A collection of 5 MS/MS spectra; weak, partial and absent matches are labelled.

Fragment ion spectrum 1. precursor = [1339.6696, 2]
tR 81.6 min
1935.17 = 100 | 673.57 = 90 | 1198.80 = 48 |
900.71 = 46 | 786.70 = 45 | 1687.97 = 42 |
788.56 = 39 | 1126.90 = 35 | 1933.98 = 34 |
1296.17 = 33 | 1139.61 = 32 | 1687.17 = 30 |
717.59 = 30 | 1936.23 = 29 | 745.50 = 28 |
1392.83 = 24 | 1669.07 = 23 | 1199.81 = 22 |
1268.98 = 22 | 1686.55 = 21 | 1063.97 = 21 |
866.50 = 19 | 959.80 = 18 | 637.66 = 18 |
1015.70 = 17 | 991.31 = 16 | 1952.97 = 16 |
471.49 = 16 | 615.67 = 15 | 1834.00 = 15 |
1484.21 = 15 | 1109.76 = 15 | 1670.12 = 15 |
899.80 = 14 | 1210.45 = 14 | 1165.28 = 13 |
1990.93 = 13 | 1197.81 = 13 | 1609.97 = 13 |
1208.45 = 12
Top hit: ELC[Carbamidomethyl]SAAITM[Oxidation]SDNTAANLLLTTIGGPK [very likely, 90%]
Formula: C112H192N30O41S2; Calculated mass: 2677.3303 Da; Error: -2.1 ppm; Matched intensity: 39%; Bond coverage: 9 of 25; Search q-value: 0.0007
Peak labels: y5 at 471.49; y7 at 673.57; a7 at 717.59; b7 at 745.50; y8 at 786.70; y9 at 899.80; y11-NH3 at 1109.76; y11 at 1126.90; y12 at 1197.81; y13 at 1268.98; b13-H2O at 1392.83; y15 at 1484.21; y17-NH3 at 1669.07; y17-NH3 iso1 at 1670.12; y19 at 1933.98

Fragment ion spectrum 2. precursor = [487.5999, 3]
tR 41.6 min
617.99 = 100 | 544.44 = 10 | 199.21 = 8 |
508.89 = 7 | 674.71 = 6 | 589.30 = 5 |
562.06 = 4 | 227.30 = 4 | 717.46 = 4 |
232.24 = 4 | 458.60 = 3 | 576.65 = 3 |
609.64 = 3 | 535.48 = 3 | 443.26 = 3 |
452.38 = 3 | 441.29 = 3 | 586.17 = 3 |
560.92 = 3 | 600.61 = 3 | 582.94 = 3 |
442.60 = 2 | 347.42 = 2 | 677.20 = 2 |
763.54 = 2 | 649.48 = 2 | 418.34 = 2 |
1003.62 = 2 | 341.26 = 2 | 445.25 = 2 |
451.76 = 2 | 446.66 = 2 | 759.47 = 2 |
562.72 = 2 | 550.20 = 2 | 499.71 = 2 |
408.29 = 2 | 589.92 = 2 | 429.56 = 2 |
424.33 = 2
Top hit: IIGGGM[Oxidation]PVGAFGGRR [likely, 75%]
Peak labels: a2 at 199.21; b2 at 227.30; b4 at 341.26; b11^2 at 508.89; y11^2 at 560.92; y12^2 at 589.30; y13^2 at 617.99

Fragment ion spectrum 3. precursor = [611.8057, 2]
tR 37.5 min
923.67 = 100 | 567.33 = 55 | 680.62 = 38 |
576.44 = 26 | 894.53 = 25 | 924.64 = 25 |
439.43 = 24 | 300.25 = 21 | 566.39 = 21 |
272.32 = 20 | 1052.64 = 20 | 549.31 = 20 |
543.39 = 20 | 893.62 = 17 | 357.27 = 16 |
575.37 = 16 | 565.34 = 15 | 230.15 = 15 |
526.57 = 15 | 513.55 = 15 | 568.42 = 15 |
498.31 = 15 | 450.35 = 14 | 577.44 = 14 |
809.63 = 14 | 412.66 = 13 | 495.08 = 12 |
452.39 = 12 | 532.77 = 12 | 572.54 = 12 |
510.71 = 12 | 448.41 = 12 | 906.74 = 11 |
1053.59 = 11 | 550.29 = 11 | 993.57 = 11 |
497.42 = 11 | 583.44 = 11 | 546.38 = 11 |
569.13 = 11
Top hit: DLNSLNDLYR [toss-up, 45%]
Peak labels: b5 at 543.39; y4-NH3 at 549.31; y4 at 566.39; y5 at 680.62

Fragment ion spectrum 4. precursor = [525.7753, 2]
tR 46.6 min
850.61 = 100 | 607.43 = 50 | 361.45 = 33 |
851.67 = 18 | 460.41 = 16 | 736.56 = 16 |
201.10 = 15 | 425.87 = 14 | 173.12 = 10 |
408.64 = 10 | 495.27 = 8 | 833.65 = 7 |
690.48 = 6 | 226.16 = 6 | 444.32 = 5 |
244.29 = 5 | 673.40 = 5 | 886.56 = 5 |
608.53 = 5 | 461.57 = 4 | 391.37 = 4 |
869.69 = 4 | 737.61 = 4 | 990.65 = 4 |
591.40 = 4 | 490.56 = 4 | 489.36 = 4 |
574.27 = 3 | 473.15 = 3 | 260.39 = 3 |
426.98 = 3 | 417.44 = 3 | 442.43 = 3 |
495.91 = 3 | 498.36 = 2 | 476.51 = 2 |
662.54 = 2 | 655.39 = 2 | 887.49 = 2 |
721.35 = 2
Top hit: AQDEYALIK [very likely, 90%]
Formula: C47H75N11O16; Calculated mass: 1049.5393 Da; Error: -3.1 ppm; Matched intensity: 23%; Bond coverage: 4 of 8; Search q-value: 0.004
Peak labels: y2 at 260.39; y8^2 at 490.56; y5 at 607.43; y5 iso1 at 608.53; y6 at 736.56; y6 iso1 at 737.61; y7-H2O at 833.65; b8-H2O at 886.56

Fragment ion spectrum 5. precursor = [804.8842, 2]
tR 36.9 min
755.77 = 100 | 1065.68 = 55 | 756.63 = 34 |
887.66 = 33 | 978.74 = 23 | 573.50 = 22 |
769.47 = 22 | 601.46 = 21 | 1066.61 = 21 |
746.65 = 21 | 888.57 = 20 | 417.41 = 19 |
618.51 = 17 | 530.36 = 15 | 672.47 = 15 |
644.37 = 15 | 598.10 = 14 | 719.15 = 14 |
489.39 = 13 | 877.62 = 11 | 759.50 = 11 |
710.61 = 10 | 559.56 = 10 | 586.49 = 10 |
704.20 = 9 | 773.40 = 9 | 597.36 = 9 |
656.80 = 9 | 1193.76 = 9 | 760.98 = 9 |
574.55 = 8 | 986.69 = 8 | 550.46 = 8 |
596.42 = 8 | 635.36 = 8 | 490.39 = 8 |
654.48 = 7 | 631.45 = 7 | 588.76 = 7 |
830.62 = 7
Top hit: MDTRNNSTSLLNDK [toss-up, 55%]
Peak labels: y4 at 489.39; b5-NH3 at 601.46; b5 at 618.51; y11^2 at 631.45; y6-NH3 at 672.47; y8 at 877.62

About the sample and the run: Digestion was done with trypsin. The mass spectrometer used was LTQ Orbitrap Elite, with CID as the fragmentation method. Fragment tolerance: 0.5 m/z.